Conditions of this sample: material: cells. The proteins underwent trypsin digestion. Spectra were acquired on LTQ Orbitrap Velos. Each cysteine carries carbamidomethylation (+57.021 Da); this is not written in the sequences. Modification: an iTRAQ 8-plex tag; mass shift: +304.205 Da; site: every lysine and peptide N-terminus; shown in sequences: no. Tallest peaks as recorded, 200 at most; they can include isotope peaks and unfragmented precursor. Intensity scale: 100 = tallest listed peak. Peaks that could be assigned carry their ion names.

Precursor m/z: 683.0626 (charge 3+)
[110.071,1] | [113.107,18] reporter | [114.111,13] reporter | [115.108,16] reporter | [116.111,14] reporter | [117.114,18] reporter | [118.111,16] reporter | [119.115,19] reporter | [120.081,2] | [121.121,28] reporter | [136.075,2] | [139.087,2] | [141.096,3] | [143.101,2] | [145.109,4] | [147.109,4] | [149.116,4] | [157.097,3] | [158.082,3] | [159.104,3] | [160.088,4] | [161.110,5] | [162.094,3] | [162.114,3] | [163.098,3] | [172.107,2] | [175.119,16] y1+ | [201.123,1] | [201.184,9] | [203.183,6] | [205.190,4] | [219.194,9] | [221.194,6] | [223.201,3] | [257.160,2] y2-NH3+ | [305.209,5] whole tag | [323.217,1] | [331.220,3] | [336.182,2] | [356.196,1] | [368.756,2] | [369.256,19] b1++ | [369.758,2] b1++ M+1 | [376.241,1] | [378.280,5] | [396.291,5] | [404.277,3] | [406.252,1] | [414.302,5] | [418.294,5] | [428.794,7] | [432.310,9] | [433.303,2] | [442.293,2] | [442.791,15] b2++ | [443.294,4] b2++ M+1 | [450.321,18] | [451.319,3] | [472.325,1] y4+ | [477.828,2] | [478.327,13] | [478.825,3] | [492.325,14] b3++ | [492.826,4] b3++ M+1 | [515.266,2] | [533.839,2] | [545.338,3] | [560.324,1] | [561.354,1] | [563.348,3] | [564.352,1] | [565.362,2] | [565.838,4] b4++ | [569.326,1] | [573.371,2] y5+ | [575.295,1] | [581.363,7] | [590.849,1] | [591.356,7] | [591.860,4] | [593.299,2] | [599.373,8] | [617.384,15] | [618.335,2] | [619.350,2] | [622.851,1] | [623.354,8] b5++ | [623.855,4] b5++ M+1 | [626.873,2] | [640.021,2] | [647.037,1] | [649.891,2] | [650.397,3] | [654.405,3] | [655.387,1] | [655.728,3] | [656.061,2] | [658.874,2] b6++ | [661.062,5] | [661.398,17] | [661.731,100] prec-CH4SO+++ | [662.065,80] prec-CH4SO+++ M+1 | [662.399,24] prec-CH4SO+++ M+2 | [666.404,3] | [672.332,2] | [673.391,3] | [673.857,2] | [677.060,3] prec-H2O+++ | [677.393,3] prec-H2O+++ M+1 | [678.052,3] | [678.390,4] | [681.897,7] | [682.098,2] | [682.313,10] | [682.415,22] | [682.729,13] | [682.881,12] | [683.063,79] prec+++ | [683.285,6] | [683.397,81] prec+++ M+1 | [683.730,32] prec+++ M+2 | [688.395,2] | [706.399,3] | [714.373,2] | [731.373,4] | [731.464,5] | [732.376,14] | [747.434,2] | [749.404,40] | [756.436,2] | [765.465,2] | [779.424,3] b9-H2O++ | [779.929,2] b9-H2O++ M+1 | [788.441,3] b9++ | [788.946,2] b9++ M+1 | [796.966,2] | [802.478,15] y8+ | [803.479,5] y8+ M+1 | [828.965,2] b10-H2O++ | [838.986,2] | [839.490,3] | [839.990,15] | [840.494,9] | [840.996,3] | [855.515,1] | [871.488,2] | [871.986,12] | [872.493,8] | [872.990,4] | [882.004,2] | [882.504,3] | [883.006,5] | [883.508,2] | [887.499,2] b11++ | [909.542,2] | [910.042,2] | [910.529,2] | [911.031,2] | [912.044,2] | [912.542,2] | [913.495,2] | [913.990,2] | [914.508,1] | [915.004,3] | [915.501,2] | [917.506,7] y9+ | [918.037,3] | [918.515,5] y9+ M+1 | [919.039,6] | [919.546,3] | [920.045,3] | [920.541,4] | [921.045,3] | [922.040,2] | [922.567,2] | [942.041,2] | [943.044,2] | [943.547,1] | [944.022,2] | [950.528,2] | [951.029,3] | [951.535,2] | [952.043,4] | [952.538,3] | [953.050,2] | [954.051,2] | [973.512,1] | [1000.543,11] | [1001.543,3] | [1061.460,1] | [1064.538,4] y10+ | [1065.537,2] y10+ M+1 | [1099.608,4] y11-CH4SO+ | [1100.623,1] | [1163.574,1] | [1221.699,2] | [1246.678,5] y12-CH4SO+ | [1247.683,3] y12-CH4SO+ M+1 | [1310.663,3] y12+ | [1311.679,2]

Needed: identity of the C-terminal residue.
Arginine (R).

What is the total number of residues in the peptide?
13 residues in total.

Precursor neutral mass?
In daltons, 2046.166, from (m/z − 1.00728) × 3.

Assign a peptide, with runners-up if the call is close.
{"KFVM(+15.99)DAGTTVVVR": "99%"}

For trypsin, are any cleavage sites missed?
The missed-cleavage count is 1, with no cut after K1.